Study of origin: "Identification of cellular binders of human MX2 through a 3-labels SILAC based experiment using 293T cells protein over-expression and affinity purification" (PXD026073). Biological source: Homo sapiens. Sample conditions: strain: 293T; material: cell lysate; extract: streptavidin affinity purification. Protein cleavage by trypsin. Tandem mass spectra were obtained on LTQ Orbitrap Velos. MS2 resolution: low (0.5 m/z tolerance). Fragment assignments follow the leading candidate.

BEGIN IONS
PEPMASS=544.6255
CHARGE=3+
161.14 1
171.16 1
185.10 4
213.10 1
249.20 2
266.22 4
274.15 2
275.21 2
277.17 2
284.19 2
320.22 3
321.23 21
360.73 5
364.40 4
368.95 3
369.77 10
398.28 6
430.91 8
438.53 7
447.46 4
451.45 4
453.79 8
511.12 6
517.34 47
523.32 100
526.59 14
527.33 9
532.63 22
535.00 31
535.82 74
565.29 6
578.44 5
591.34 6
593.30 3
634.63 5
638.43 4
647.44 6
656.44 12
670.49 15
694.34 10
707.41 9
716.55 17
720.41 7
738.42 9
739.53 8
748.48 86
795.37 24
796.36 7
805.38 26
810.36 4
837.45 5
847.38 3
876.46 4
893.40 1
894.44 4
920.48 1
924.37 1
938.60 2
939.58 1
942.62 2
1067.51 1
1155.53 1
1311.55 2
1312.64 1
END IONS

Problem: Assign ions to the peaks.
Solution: 185.10 is y1 +R[Label:13C(6)15N(4)], 321.23 is y2 +K[Label:13C(6)15N(2)], 565.29 is y4 +ED, 694.34 is y5 +E, 795.37 is y6 +T, 398.28 is y6++, 894.44 is y7 +V, 1155.53 is y9 +NM[Oxidation], 578.44 is y9++, 670.49 is y11++ +AI, 748.48 is y13++ +GV, 364.40 is b4, 591.34 is b6 +IN, 738.42 is b7 +M[Oxidation], 369.77 is b7++, 837.45 is b8 +V, 938.60 is b9 +T, 1067.51 is b10 +E, 1311.55 is b12 +ED, 656.44 is b12++, 876.46 is y7-H2O, 275.21 is b3-H2O, 360.73 is b7-H2O++, 647.44 is b12-H2O++, 796.36 is y6 13C, 939.58 is b9 13C, 1312.64 is b12 13C

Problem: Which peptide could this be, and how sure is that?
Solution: K[Label:13C(6)15N(2)]GVAINM[Oxidation]VTEEDK[Label:13C(6)15N(2)]R[Label:13C(6)15N(4)]
Estimated probability: 99%

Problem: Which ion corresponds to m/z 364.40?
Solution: The peak at m/z 364.40 is b4: the first 4 residues (KGVA), charge 1+.

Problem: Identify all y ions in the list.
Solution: y1, y2, y4, y5, y6, y7, y9, y11 and y13.

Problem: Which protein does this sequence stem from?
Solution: Eukaryotic initiation factor 4A-I (EIF4A1, P60842), residues 369 to 382.